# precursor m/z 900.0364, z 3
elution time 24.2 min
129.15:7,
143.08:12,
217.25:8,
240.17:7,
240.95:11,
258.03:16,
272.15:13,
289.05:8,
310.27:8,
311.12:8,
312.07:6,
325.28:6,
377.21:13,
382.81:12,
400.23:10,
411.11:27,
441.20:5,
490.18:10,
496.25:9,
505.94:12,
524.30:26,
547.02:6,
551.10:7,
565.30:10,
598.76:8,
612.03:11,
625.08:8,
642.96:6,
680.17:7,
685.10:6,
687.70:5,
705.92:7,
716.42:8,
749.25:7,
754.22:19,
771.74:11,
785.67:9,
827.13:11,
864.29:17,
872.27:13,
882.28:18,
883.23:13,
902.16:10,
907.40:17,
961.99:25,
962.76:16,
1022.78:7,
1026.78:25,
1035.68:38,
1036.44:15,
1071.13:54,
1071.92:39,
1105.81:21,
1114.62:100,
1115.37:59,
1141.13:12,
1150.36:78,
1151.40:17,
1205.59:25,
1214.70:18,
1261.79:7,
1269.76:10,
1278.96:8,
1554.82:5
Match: AAEQASAEQNEEEDEEEEDFRSR (confidence 0.90)
Mods: none
Calculated monoisotopic mass: 2697.0910 Da
Precursor error: -1.4 ppm
Share of listed intensity explained: 39%
Cleavages seen: 10 of 22
Observed mass: 2697.087 Da
Labelled peaks:
129.15:7 "unknown",
143.08:12 "b2",
217.25:8 "unknown",
240.17:7 "unknown",
240.95:11 "unknown",
258.03:16 "unknown",
272.15:13 "b3",
289.05:8 "unknown",
310.27:8 "unknown",
311.12:8 "unknown",
312.07:6 "unknown",
325.28:6 "unknown",
377.21:13 "unknown",
382.81:12 "unknown",
400.23:10 "b4",
411.11:27 "unknown",
441.20:5 "unknown",
490.18:10 "unknown",
496.25:9 "unknown",
505.94:12 "unknown",
524.30:26 "y12+++",
547.02:6 "unknown",
551.10:7 "unknown",
565.30:10 "y4",
598.76:8 "y9++",
612.03:11 "unknown",
625.08:8 "unknown",
642.96:6 "unknown",
680.17:7 "y5",
685.10:6 "unknown",
687.70:5 "unknown",
705.92:7 "unknown",
716.42:8 "unknown",
749.25:7 "unknown",
754.22:19 "unknown",
771.74:11 "unknown",
785.67:9 "y12++",
827.13:11 "unknown",
864.29:17 "unknown",
872.27:13 "unknown",
882.28:18 "unknown",
883.23:13 "unknown",
902.16:10 "unknown",
907.40:17 "unknown",
961.99:25 "y15-H2O++",
962.76:16 "unknown",
1022.78:7 "unknown",
1026.78:25 "unknown",
1035.68:38 "y16++",
1036.44:15 "unknown",
1071.13:54 "y17++",
1071.92:39 "unknown",
1105.81:21 "unknown",
1114.62:100 "y18++",
1115.37:59 "unknown",
1141.13:12 "b20++ or y19-H2O++",
1150.36:78 "y19++",
1151.40:17 "unknown",
1205.59:25 "unknown",
1214.70:18 "unknown",
1261.79:7 "unknown",
1269.76:10 "unknown",
1278.96:8 "y21++",
1554.82:5 "unknown"

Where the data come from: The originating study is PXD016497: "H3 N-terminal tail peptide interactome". Material from Xenopus laevis was analysed. Experimental condition: material: egg extract; extract: biotinylated H3.3 N-terminal tail peptide pull-down, streptavidin beads. Peptides were produced with trypsin as the protease. Instrument: Orbitrap Fusion, HCD. Fragments were measured at unit resolution, so match them within 0.5 m/z.